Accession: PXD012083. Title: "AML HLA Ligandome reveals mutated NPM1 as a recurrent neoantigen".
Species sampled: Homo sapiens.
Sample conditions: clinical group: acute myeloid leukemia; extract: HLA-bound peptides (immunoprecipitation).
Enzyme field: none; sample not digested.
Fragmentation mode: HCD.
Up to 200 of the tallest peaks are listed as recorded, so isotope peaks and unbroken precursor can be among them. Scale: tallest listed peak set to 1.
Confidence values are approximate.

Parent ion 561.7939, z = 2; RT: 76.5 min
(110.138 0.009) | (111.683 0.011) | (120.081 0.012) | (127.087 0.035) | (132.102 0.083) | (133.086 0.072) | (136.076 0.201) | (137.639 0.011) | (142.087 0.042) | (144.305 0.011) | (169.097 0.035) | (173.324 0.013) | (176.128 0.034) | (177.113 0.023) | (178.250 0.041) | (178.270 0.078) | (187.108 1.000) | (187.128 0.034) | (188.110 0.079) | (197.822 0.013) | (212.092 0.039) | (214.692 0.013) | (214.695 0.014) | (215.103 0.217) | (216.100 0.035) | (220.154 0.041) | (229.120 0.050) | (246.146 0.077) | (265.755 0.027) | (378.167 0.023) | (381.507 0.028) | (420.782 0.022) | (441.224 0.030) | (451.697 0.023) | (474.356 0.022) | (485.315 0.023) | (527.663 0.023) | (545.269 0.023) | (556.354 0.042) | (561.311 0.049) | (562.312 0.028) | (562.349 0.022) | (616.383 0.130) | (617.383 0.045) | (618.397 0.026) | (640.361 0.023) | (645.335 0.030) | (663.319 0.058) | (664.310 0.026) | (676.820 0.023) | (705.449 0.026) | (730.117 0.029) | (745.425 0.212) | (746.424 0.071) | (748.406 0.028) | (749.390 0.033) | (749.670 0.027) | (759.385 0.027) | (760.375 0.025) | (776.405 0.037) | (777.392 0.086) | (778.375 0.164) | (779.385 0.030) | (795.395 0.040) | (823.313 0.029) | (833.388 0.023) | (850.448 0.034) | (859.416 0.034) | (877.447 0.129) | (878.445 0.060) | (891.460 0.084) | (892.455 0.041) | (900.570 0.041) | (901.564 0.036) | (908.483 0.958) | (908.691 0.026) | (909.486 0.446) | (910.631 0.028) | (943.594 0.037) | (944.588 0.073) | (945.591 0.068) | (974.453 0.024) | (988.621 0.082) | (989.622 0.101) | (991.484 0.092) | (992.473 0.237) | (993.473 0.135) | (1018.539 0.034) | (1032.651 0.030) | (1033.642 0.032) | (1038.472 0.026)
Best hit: DVYERLTNL
Posterior probability: 99%
Also possible: -
Chemical formula: C49H79N13O17
Calculated monoisotopic mass: 1121.5717 Da
Intensity explained: 61%
Source protein: Histone deacetylase complex subunit SAP130 (SAP130, Q9H0E3)
Location: 964-972
Neutral mass: 1121.573 Da
Residues the ladder does not order: D1-V2
Peak assignments:
132.10  y1+ +L
246.15  y2+ +N
616.38  y5+ +RLT
745.43  y6+ +E
908.48  y7+ +Y
215.10  b2+ +DV
378.17  b3+ +Y
663.32  b5+ +ER
776.41  b6+ +L
877.45  b7+ +T
991.48  b8+ +N
229.12  y2-NH3+
891.46  y7-NH3+
759.39  b6-NH3+
859.42  b7-H2O+
974.45  b8-NH3+
187.11  a2+
748.41  a6+
216.10  int(TN)
136.08  imm. Y
188.11  a2+ iso1
617.38  y5+ iso1
746.42  y6+ iso1
878.45  b7+ iso1
909.49  y7+ iso1